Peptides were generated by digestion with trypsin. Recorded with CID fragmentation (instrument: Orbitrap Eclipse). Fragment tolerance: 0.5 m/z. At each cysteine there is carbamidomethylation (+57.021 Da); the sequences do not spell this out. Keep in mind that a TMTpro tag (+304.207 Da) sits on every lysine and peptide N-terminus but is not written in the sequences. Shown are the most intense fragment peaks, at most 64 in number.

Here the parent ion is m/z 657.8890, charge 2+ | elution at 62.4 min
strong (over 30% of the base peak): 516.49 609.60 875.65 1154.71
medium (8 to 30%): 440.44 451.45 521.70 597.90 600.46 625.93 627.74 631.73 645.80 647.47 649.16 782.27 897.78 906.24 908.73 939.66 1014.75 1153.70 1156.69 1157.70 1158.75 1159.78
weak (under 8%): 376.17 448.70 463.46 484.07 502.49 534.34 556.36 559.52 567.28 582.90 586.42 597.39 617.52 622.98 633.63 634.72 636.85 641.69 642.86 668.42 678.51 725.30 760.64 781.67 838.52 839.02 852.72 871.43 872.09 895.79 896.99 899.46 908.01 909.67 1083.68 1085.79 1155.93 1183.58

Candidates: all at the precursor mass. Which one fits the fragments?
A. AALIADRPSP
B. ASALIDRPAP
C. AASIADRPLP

B; ASALIDRPAP.

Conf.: 0.99
Interpreted peaks: 516.49 b(3)-H2O or b(7)²⁺, 875.65 b(6), 440.44 y(4), 939.66 y(9), 600.46 b(9)²⁺, 649.16 precursor-H2O²⁺, 1014.75 b(7)-NH3, 647.47 b(4), 852.72 y(8), 781.67 y(7), 534.34 b(3), 760.64 b(5), 668.42 y(6), 463.46 b(2)